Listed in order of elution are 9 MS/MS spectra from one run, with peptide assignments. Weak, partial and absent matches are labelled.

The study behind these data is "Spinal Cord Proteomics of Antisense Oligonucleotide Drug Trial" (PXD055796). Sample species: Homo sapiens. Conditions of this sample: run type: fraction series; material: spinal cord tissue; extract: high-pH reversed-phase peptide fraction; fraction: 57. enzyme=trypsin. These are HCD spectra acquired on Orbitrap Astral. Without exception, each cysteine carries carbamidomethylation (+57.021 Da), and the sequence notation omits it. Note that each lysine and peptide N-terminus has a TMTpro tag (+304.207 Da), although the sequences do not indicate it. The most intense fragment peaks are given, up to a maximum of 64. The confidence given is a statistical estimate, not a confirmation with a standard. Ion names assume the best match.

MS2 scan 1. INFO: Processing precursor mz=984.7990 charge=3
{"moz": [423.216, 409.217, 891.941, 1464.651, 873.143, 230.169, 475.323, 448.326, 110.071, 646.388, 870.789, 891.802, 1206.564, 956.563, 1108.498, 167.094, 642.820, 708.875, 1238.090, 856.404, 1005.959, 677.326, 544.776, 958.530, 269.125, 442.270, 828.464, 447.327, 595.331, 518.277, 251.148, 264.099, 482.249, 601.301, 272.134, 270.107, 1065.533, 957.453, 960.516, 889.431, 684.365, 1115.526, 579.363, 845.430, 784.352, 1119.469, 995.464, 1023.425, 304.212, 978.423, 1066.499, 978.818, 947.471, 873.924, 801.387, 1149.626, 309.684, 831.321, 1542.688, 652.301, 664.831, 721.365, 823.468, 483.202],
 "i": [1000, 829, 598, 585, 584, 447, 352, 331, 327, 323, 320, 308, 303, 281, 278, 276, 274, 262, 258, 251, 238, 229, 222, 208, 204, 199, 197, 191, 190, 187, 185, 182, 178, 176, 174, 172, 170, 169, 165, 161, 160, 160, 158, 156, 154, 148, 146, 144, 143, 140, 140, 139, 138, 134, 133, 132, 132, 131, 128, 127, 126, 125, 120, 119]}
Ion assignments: y3 = 409.217 | y5 = 652.301 | y10 = 1108.498 | b5 = 845.430 | b5^2+ = 423.216 | b8^2+ = 601.301 | b14^2+ = 873.924 | b9-18^2+ = 642.820 | b21-17^2+ = 1206.564 | imm H = 110.071
Call: SVCGHLENTSVGNSPNPSSAENSFR picked at isotope +1 (outside chance)

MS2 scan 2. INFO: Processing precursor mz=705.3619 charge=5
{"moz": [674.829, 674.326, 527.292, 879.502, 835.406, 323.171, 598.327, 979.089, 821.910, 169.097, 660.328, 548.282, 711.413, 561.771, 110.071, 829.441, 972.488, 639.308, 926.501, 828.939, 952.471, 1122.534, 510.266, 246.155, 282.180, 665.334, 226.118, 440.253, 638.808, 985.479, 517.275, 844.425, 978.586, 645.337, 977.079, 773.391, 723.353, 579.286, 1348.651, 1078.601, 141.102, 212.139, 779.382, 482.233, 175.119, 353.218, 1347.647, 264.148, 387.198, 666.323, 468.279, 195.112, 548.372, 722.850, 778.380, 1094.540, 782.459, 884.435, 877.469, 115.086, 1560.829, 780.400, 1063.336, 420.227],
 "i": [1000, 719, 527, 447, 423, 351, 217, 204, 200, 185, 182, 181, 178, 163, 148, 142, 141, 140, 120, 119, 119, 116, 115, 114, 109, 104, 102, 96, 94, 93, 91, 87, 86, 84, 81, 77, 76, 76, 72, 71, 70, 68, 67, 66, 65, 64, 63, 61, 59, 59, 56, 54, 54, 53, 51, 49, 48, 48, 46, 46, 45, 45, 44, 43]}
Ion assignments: y1 = 175.119 | y2 = 246.155 | y5 = 527.292 | y5^2+ = 264.148 | y6 = 598.327 | y7 = 711.413 | y8 = 782.459 | y9 = 879.502 | y9^2+ = 440.253 | y11 = 1078.601 | y15 = 1560.829 | y16^2+ = 829.441 | y18^2+ = 926.501 | b1 = 468.279 | b6 = 985.479 | b7 = 1122.534 | b7^2+ = 561.771 | b9^2+ = 638.808 | b10 = 1347.647 | b10^2+ = 674.326 | b11^2+ = 722.850 | b13^2+ = 835.406 | y5-17 = 510.266 | b10-18^2+ = 665.334 | b16-17^2+ = 972.488 | a7 = 1094.540 | internal-AP-28 = 141.102 | internal-AP = 169.097 | internal-PP = 195.112 | internal-PQ = 226.118 | internal-PAL = 282.180 | internal-PPQ = 323.171 | internal-PALA = 353.218 | internal-PPQPP = 517.275 | internal-PPPQQ = 548.282 | internal-PPPPQQ = 645.337 | imm H = 110.071 | b9^2+ M+1 = 639.308 | b10^2+ M+1 = 674.829 | b11^2+ M+1 = 723.353 | b10 M+1 = 1348.651
Call: YSEATEHPGAPPQPPPPQQQ[Deamidated]AQPALAPPSAR picked at isotope +2 (outside chance) / YSEATEHPGAPPQPPPPQ[Deamidated]QQAQPALAPPSAR picked at isotope +2 (outside chance) / YSEATEHPGAPPQPPPPQQ[Deamidated]QAQPALAPPSAR picked at isotope +2 (outside chance) / YSEATEHPGAPPQPPPPQQQAQPALAPPSAR picked at isotope +3 (outside chance)

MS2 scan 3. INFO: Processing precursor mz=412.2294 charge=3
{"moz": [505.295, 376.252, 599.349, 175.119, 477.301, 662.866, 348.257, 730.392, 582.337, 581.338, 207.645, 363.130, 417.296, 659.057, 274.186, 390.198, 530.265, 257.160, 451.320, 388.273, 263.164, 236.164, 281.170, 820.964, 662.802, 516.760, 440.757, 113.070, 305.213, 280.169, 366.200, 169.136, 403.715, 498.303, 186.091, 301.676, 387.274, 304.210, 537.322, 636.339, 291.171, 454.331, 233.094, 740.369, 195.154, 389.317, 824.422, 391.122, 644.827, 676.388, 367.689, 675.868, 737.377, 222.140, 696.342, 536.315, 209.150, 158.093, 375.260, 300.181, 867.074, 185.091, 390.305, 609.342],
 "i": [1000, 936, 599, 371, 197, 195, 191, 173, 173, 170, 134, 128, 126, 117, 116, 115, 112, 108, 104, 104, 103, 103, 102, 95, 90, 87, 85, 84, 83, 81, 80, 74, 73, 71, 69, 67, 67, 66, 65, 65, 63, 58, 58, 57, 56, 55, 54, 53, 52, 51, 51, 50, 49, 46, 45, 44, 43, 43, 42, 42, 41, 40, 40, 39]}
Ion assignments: y1 = 175.119 | y2 = 274.186 | y3 = 387.274 | y5 = 599.349 | y5^2+ = 300.181 | y6 = 730.392 | b1 = 376.252 | b2 = 505.295 | b3 = 636.339 | y1-17 = 158.093 | y2-17 = 257.160 | y5-18 = 581.338 | y5-18^2+ = 291.171 | a1 = 348.257 | a2 = 477.301 | intact tag = 305.213
Call: AEMET[Dehydrated]LVR (favoured) / AEME[Dehydrated]TLVR (outside chance)

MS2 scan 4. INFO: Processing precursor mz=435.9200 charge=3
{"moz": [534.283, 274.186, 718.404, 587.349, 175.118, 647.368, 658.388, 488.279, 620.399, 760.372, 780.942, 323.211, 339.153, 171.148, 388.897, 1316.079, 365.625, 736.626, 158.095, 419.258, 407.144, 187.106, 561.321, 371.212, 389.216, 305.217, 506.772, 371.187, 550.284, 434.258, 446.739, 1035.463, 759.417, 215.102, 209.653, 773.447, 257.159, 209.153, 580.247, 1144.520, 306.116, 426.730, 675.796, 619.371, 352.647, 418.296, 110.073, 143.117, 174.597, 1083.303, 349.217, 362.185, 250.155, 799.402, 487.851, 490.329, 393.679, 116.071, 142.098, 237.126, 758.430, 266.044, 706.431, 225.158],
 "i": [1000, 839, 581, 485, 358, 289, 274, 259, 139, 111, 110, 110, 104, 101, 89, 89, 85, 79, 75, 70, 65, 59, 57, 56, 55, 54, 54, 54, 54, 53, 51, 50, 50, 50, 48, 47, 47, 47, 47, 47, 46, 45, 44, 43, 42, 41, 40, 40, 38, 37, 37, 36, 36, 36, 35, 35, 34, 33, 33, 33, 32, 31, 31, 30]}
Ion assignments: y1 = 175.118 | y2 = 274.186 | y3 = 389.216 | y4 = 488.279 | y5 = 587.349 | y6 = 658.388 | b1 = 419.258 | b2 = 534.283 | b3 = 647.368 | b4 = 718.404 | y1-17 = 158.095 | y2-17 = 257.159 | a3 = 619.371 | internal-VD-28 = 187.106 | internal-VD = 215.102
Call: NDLAVVDVR picked at isotope +1 (secure)
Cleavages seen: 8 of 8

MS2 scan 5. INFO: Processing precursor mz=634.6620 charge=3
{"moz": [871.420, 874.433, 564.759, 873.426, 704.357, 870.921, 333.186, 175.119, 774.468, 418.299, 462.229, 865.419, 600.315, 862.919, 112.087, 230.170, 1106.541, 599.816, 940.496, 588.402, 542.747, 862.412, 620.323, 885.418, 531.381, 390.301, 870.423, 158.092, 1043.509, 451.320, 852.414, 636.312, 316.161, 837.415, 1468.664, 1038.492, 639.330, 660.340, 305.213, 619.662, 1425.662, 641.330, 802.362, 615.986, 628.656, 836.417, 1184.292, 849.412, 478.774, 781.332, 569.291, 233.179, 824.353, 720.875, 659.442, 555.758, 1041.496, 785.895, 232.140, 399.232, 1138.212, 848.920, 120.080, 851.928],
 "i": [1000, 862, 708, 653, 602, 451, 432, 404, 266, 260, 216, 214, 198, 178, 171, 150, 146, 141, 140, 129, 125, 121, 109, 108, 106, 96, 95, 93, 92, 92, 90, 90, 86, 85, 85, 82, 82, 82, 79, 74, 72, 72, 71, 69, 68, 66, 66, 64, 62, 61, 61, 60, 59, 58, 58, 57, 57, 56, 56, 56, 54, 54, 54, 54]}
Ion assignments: y1 = 175.119 | y2 = 232.140 | y3 = 333.186 | y4 = 462.229 | y6 = 704.357 | y10^2+ = 564.759 | b1 = 418.299 | b2 = 531.381 | b3 = 588.402 | b4 = 659.442 | b5 = 774.468 | y1-17 = 158.092 | y3-17 = 316.161 | y10-18^2+ = 555.758 | a1 = 390.301 | precursor-18^3+ = 628.656 | imm R-17 = 112.087 | intact tag = 305.213
Call: ILGADTSVDLEETGR plus a sodium ion in place of a proton (+21.982 Da), site not determined (probable)

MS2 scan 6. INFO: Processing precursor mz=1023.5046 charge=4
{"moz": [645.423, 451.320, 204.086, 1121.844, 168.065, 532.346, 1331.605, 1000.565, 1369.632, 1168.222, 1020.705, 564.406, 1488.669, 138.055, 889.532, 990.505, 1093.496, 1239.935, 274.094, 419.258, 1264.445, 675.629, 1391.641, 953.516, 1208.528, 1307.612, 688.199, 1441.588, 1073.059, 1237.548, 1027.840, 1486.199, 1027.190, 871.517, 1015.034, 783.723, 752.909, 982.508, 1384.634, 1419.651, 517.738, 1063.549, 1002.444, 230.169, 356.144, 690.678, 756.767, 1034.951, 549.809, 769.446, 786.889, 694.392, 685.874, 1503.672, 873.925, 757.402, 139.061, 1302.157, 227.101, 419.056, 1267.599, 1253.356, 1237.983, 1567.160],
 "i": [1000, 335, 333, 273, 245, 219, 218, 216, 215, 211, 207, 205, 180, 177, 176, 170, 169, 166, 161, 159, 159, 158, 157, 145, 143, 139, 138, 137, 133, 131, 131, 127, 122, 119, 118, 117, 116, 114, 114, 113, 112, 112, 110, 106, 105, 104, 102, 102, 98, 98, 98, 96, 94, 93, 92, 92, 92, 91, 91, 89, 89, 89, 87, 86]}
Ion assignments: y1 = 451.320 | y2 = 564.406 | y22^2+ = 1488.669 | b1 = 419.258 | b2 = 532.346 | b3 = 645.423 | b5 = 871.517 | b6 = 1000.565 | y15-17^2+ = 1063.549 | y19-17^2+ = 1307.612 | b21-17^2+ = 1369.632 | internal-PEE = 356.144
Call: NILPEEICNAEEDDDSNLEHLHLENNYIK picked at isotope +2 (probable)
Cleavages seen: 8 of 28

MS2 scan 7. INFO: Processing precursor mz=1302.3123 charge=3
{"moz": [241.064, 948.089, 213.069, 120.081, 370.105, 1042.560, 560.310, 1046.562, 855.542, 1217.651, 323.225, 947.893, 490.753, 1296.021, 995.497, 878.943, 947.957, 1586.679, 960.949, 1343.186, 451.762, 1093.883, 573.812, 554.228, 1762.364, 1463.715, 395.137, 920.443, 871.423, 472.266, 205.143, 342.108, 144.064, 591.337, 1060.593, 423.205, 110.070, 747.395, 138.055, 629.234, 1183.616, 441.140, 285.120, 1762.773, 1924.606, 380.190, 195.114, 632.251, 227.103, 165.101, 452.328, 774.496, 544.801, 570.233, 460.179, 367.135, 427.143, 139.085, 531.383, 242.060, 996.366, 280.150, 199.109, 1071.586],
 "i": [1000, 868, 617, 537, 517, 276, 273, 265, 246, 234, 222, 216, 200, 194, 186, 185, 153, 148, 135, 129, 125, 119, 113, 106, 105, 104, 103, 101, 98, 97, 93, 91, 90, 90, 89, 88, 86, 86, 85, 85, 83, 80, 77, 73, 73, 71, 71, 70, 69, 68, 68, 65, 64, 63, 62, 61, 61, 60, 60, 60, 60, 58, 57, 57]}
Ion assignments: y13^2+ = 920.443 | b2 = 531.383 | b8 = 1217.651
Call: LLNQEEGEYYNVPIPEGDEEGN[Deamidated]MELRQK picked at isotope +2 (outside chance) / LLNQEEGEYYNVPIPEGDEEGNMELRQ[Deamidated]K picked at isotope +2 (outside chance) / LLNQEEGEYYN[Deamidated]VPIPEGDEEGNMELRQK picked at isotope +2 (outside chance)

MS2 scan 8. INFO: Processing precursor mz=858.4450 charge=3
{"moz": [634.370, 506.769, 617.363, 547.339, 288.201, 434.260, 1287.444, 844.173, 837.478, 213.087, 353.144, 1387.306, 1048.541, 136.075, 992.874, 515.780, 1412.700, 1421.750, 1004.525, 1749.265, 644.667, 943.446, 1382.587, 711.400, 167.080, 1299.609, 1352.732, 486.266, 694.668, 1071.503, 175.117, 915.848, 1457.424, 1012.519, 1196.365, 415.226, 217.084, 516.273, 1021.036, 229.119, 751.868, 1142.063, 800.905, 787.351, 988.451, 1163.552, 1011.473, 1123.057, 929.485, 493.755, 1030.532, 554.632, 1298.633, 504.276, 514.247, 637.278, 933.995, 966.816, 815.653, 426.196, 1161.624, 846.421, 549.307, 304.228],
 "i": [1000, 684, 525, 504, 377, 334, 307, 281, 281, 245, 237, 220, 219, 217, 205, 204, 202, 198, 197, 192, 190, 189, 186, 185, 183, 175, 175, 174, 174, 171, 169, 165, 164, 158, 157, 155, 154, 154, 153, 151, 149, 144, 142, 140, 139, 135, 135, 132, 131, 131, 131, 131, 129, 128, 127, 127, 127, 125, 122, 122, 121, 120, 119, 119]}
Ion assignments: y1 = 175.117 | y2 = 288.201 | y4 = 504.276 | y5 = 617.363 | y7 = 846.421 | y8 = 943.446 | y9 = 1071.503 | y11 = 1299.609 | y12 = 1412.700 | b1 = 434.260 | b2 = 547.339 | b3 = 634.370 | b7 = 1048.541 | b8 = 1161.624 | y4-18 = 486.266 | b6-18 = 929.485 | b7-18 = 1030.532
Call: EISPDTTLLDLQN[Ammonia-loss]NDISELR (favoured) / EISPDTTLLDLQ[Ammonia-loss]NNDISELR (outside chance)

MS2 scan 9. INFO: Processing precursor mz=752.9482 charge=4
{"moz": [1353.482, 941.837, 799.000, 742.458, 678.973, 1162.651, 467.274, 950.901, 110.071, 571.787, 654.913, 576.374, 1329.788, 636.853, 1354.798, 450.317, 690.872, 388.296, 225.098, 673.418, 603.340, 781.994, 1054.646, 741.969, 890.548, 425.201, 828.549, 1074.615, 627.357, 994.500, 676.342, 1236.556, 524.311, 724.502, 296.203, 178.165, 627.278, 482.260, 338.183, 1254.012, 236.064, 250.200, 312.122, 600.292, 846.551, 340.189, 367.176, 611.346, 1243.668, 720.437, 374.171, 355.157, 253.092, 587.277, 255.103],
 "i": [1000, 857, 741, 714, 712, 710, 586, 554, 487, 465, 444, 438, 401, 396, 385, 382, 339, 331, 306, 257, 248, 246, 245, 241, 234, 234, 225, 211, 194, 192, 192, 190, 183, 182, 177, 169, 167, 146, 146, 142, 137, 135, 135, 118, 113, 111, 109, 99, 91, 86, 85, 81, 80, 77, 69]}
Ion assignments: y8^2+ = 741.969 | b3 = 576.374 | b4 = 673.418 | b8 = 1162.651 | imm H = 110.071
Call: ASLPNFLDHIIASVVENKK picked at isotope +1 (uncertain)